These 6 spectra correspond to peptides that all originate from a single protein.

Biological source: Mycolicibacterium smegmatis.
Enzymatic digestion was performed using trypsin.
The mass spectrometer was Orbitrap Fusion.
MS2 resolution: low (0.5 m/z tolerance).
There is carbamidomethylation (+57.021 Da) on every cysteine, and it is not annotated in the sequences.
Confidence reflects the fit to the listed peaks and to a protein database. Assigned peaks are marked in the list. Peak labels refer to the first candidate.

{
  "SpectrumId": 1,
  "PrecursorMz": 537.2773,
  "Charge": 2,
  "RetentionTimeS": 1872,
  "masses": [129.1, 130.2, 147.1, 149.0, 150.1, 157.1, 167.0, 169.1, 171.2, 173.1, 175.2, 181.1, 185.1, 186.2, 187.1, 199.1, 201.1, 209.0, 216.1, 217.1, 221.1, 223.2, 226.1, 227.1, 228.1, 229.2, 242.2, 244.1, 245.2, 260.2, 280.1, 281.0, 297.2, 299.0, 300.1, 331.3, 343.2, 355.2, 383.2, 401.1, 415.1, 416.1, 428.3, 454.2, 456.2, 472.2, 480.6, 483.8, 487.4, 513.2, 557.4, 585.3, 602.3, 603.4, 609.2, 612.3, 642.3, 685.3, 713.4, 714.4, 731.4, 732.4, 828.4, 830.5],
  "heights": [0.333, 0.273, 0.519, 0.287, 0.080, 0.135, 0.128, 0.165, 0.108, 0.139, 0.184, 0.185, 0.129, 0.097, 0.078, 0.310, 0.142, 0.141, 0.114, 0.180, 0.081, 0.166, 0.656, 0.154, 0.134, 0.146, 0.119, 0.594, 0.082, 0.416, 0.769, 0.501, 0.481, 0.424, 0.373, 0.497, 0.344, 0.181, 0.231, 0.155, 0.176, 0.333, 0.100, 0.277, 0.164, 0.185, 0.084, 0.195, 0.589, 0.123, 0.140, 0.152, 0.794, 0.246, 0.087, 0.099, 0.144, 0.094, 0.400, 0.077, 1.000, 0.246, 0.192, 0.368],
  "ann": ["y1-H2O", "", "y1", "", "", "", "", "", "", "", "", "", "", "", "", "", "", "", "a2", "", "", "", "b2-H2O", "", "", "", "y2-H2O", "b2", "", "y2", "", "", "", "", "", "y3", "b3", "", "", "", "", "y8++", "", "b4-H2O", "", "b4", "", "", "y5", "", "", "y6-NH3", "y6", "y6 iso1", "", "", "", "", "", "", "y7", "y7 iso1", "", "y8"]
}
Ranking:
1. ENVEDGVAIK [almost certain]

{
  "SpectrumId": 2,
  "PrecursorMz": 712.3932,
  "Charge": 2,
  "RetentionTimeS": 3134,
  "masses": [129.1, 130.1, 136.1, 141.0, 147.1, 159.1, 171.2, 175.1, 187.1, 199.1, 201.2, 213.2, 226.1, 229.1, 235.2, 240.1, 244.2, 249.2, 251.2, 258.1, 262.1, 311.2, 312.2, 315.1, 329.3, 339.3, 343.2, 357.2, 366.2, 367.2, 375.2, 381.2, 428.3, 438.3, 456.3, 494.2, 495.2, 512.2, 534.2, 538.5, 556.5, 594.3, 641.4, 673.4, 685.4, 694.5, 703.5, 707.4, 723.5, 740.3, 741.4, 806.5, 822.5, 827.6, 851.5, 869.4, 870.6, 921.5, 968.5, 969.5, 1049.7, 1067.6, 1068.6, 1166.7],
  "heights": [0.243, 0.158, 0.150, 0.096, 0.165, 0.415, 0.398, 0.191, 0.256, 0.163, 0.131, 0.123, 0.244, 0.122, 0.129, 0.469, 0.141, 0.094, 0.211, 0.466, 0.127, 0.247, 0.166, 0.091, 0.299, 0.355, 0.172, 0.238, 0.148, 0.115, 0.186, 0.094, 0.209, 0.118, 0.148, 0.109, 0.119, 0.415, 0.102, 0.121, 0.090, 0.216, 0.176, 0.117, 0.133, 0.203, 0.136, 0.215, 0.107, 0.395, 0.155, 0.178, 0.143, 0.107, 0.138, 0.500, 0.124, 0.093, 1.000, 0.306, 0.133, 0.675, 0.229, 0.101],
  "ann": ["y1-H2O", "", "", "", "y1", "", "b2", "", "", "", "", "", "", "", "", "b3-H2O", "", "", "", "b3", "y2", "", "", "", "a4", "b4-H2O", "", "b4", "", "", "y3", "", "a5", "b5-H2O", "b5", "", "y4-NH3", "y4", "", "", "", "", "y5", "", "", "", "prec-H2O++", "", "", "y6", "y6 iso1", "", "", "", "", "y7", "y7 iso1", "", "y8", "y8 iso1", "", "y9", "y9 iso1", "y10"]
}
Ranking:
1. LGSVVVEVEHLDK [almost certain]

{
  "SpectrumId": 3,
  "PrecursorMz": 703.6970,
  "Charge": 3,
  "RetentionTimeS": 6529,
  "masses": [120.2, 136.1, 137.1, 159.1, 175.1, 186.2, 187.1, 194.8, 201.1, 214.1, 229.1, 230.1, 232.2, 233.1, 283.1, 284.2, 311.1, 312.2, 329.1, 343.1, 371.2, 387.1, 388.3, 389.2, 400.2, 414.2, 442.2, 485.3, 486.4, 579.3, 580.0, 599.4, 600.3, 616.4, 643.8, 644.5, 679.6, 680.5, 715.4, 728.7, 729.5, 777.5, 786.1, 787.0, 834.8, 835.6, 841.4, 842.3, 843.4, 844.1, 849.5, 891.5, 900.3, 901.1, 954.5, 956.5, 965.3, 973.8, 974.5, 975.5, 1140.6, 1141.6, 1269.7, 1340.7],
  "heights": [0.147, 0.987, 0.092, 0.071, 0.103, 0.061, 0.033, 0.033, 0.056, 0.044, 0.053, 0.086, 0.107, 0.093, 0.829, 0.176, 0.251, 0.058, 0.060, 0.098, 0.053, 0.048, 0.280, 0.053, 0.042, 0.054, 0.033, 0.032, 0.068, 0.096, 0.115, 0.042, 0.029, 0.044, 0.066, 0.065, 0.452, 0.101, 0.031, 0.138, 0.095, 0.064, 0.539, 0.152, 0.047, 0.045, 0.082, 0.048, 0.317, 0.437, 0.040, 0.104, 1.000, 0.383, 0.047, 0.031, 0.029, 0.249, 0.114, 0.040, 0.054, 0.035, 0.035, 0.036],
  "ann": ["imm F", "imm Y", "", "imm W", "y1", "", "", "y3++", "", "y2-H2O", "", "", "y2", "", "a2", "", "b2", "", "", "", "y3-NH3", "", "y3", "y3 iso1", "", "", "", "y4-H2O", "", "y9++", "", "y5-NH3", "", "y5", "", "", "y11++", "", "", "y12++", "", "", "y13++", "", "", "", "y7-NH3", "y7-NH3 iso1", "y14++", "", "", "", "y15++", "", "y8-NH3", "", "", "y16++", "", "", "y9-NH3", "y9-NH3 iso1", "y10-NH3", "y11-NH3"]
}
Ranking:
1. YFLDNVAEWILELDRGR [almost certain]

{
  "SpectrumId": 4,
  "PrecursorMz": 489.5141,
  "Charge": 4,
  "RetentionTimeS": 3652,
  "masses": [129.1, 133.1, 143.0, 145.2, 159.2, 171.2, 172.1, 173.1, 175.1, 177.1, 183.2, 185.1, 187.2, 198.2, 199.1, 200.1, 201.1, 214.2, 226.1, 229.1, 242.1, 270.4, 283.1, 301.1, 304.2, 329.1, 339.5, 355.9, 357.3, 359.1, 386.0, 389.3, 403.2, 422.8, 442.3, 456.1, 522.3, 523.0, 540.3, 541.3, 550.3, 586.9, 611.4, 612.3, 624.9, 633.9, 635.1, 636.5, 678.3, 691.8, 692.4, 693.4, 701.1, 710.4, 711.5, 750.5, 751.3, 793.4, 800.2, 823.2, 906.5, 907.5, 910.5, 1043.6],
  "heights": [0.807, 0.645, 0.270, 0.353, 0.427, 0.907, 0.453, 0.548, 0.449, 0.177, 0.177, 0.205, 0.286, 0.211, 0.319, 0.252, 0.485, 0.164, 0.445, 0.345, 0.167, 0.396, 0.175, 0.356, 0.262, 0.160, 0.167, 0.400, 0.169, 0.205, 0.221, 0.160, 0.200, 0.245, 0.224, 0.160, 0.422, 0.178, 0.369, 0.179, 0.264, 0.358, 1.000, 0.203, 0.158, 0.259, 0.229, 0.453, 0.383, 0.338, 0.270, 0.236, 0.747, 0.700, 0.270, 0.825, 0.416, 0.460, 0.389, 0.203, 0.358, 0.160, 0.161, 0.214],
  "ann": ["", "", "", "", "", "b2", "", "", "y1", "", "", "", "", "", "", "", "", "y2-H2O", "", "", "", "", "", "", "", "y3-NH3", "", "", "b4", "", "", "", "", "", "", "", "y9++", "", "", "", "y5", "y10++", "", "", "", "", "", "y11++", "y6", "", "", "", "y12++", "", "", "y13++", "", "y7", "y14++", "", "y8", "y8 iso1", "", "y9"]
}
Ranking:
1. LGSVVVEVEHLDKGFNGR [almost certain]

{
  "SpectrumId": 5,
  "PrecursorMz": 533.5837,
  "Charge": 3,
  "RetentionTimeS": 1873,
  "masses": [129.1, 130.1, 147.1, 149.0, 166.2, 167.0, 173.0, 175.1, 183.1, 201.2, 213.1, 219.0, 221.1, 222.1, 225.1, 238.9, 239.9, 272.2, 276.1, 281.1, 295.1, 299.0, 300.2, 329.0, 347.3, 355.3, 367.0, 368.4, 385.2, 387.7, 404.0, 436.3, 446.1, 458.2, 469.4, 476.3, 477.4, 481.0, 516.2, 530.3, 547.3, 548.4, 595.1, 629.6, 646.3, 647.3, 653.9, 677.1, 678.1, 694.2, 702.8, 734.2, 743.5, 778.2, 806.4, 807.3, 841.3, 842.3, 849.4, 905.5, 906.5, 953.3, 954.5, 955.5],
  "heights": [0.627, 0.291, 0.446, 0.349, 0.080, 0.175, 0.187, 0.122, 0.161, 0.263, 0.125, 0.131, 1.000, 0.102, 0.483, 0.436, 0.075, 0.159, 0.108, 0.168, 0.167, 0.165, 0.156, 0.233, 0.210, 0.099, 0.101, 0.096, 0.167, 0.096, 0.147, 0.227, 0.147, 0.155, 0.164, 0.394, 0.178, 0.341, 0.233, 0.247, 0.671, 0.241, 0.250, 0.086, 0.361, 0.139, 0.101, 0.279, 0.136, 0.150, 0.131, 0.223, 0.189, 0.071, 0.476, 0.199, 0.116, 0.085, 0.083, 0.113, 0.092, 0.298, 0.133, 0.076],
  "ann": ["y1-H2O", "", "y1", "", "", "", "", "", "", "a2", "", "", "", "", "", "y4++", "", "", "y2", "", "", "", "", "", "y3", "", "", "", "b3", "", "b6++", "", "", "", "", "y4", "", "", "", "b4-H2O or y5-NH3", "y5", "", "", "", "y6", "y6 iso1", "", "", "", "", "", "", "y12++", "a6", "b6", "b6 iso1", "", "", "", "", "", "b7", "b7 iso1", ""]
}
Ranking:
1. LDRYEEM[+15.9949]VAEAEK [almost certain]

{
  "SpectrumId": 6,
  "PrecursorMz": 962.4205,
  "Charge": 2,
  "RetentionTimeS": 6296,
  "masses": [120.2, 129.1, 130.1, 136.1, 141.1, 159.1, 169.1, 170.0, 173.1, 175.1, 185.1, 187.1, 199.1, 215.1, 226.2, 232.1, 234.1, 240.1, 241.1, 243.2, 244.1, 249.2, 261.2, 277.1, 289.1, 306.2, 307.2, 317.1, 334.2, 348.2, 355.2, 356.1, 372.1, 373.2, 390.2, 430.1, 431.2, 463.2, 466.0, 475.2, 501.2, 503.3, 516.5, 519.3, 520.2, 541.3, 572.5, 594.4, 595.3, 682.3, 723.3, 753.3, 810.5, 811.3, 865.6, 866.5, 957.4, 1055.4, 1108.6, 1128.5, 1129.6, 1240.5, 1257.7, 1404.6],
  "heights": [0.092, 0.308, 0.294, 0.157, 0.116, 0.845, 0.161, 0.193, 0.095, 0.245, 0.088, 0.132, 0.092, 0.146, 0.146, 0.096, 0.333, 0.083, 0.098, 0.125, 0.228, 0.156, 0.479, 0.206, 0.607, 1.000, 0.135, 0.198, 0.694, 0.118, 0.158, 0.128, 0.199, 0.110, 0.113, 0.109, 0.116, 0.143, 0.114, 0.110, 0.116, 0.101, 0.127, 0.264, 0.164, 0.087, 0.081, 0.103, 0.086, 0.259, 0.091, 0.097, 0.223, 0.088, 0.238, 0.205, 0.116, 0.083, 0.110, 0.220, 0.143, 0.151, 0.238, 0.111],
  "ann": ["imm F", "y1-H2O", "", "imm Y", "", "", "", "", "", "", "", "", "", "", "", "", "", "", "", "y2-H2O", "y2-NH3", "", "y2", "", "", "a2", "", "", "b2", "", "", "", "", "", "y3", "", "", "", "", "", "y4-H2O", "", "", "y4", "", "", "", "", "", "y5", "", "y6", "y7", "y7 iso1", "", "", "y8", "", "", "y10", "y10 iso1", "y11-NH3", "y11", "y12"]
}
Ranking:
1. WFWFEGNFGAYEENK [almost certain]

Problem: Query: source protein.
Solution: Energy-dependent translational throttle protein EttA (ettA, I7FI28).

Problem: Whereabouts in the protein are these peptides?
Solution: ENVEDGVAIK (87-96), YFLDNVAEWILELDRGR (216-232), LDRYEEMVAEAEK (287-299), LGSVVVEVEHLDK (316-328), LGSVVVEVEHLDKGFNGR (316-333), WFWFEGNFGAYEENK (521-535).

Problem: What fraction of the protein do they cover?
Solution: They cover 73 of 557 residues (13%).